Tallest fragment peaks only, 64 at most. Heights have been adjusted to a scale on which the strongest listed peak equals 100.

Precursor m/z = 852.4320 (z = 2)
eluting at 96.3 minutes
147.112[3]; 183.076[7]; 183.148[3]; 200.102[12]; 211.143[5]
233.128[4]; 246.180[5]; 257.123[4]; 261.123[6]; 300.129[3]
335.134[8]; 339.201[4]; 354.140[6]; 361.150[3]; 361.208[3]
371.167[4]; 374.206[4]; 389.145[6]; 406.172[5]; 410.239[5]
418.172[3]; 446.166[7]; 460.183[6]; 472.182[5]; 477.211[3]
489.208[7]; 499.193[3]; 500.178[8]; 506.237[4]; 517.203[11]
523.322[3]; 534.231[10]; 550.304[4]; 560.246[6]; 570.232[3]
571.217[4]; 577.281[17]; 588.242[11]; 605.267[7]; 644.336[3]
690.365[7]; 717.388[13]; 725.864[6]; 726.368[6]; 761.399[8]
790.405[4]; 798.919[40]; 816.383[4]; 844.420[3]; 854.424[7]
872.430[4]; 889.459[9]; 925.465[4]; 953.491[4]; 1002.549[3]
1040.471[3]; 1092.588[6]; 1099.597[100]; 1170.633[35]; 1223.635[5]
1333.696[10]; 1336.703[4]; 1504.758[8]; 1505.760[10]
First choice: AQGNYAPIQAISEDVK - 99%
Modified residues: none; Elemental formula: C74H118N20O26; Precursor error: -1.9 ppm; Explained intensity: 65%; Measured neutral mass: 1702.849 Da; Order taken from the database: A1-Q2, S12-E13
Peak annotations:
m/z 147.112: y1
m/z 183.076: b2-17
m/z 183.148: internal PI-28
m/z 200.102: b2
m/z 211.143: internal PI
m/z 246.180: y2
m/z 257.123: b3
m/z 300.129: internal QGN
m/z 335.134: internal GNY
m/z 339.201: internal PIQ
m/z 354.140: b4-17
m/z 361.208: y3
m/z 371.167: b4
m/z 406.172: internal GNYA
m/z 410.239: internal APIQ
m/z 506.237: a5
m/z 517.203: b5-17
m/z 523.322: internal PIQAI
m/z 534.231: b5
m/z 550.304: y10^2+
m/z 560.246: y5-17
m/z 577.281: y5
m/z 588.242: b6-17
m/z 605.267: b6
m/z 690.365: y6
m/z 761.399: y7
m/z 872.430: y8-17
m/z 889.459: y8
m/z 1002.549: y9
m/z 1099.597: y10
m/z 1170.633: y11
m/z 1333.696: y12
m/z 1504.758: y14
m/z 1505.760: y14 M+1

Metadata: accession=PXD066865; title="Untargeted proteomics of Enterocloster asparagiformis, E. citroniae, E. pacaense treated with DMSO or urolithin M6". The sample: material: cell lysate; treatment: vehicle (DMSO); time: 4 h. Protease used: trypsin. The mass spectrometer used for acquisition was Orbitrap Fusion.